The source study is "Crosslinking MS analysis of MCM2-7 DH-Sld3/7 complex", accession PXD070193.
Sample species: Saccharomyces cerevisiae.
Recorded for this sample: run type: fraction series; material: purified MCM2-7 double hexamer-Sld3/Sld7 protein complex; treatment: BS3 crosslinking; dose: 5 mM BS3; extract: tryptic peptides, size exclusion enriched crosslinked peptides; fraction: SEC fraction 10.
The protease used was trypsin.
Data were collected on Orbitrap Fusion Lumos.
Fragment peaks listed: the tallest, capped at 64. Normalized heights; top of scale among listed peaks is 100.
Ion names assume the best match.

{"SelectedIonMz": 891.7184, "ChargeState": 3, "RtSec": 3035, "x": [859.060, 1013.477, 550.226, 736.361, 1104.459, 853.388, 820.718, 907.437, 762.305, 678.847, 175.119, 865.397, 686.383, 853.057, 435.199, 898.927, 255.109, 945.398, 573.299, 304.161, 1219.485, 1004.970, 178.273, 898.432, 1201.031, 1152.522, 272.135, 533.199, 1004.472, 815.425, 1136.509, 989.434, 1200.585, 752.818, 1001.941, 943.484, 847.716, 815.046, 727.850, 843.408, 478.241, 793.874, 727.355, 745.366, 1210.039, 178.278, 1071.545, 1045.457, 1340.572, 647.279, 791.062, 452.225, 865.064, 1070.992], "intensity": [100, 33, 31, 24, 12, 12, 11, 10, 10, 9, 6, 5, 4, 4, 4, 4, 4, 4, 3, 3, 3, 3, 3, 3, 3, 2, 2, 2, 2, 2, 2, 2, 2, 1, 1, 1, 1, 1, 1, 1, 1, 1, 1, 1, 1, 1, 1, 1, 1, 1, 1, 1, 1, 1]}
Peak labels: 175.119 y1+ +R; 304.161 y2+ +E; 272.135 b2+ +DR; 435.199 b3+ +Y; 550.226 b4+ +D; 647.279 b5+ +P; 762.305 b6+ +D; 989.434 b8+ +QV; 1104.459 b9+ +D; 1219.485 b10+ +D; 752.818 b12++ +RE; 945.398 b15++ +QQE; 1001.941 b16++ +L; 1045.457 b17++ +S; 573.299 y5-H3PO4+; 686.383 y6-H3PO4+; 815.425 y7-H3PO4+; 943.484 y8-H3PO4+; 1071.545 y9-H3PO4+; 1200.585 y10-H3PO4+; 678.847 y11-H3PO4++; 736.361 y12-H3PO4++; 793.874 y13-H3PO4++; 843.408 y14-H3PO4++; 907.437 y15-H3PO4++; 1013.477 y17-H3PO4++; 1070.992 y18-H3PO4++; 1152.522 y19-H3PO4++; 255.109 b2-NH3+; 533.199 b4-NH3+; 1136.509 b19-H3PO4++; 1201.031 b20-H3PO4++; 859.060 p-H3PO4+++
Sequence: DRYDPDQVDDREQQELSLS[+79.9663]ER
Confidence: 0.85
Alternatives: DRYDPDQVDDREQQELS[+79.9663]LSER (confidence 0.10)
The doubt is over which residue is modified.
Modifications: phosphorylation on S19
Elemental formula: C105H166N33O47P
Calculated mass: 2672.1351 Da
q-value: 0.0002
Stretches of unproven order: D1-R2, Q7-V8, R11-E12, Q13-E15, L18-S19